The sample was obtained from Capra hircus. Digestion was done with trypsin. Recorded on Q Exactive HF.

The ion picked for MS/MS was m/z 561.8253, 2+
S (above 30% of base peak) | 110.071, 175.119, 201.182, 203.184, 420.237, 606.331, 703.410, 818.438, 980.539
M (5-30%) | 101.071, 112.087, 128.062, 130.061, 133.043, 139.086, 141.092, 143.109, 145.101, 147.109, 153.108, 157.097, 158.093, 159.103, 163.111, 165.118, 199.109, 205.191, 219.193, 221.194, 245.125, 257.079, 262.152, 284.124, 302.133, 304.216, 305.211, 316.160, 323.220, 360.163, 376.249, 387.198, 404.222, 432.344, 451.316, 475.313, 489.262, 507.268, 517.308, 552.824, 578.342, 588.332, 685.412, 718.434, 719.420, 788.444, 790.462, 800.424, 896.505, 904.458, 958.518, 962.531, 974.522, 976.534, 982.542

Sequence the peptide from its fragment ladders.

The precursor m/z of 561.8253 at charge 2+ translates to a neutral mass of 1121.636 Da.

For the y series, read from the C-terminus and start from water plus a proton (19.018):
y1 175.119: +156.101 = R
y2 262.152: +87.033 = S
y4 404.222: +142.070 = a gap consistent with A + A
y5 517.308: +113.086 = L/I
y7 703.410: +186.102 = a gap, perhaps S + V
Difference between MH+ and the last y ion: 419.23 = D with the terminal +304.21

From the N-terminus, the b series, with one proton (1.007) as its origin:
b1 420.237: +419.230 = D with the terminal +304.21
b2 507.268: +87.031 = S
b3 606.331: +99.063 = V
b4 719.420: +113.089 = L/I
b5 790.462: +71.042 = A
Gap between the last b ion and the whole peptide (MH+, less water): 314.17 = a gap that this step does not resolve

Across the two ladders, b 790.462 to the complement of y 262.152: 71.04 = A

Peptide: (itraq8)-DSVLAASR | calculated mass: 1121.635 Da. Caveat: nothing in these steps tells L from I.

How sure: near certain, 99%
Peak labels: {"112.087": "Imm-R-NH3", "158.093": "y(1)-NH3", "175.119": "y(1)", "245.125": "y(2)-NH3", "262.152": "y(2)", "305.211": "intact tag", "316.160": "y(3)-NH3", "387.198": "y(4)-NH3", "404.222": "y(4)", "420.237": "b(1)", "489.262": "b(2)-H2O", "507.268": "b(2)", "517.308": "y(5)", "552.824": "p-H2O^2", "578.342": "a(3)", "588.332": "b(3)-H2O", "606.331": "b(3)", "685.412": "y(7)-H2O", "703.410": "y(7)", "719.420": "b(4)", "790.462": "b(5)"}